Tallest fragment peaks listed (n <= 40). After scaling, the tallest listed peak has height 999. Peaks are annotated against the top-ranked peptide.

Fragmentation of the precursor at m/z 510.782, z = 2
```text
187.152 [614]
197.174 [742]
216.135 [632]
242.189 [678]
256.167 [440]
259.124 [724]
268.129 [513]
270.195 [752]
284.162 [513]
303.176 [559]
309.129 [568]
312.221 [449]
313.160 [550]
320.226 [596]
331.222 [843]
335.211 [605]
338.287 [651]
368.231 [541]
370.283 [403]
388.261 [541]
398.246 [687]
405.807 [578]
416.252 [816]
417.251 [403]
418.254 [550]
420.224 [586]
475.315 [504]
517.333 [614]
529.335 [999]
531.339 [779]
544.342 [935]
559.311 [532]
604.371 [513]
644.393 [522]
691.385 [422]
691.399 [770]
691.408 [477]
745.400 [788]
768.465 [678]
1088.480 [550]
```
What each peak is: 517.33 -> y_4, 604.37 -> y_5, 691.40 -> y_6, 745.40 -> b_7, 259.12 -> y_2-NH3
Peptide matches:
1. DTISSKLKE, medium, 80%
Measured neutral mass: 1019.549 Da

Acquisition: Experimental condition: organism: adeno-associated virus (recombinant vector); material: purified recombinant AAV vector preparation. Digest: Asp-N. Source instrument: timsTOF fleX MALDI-2.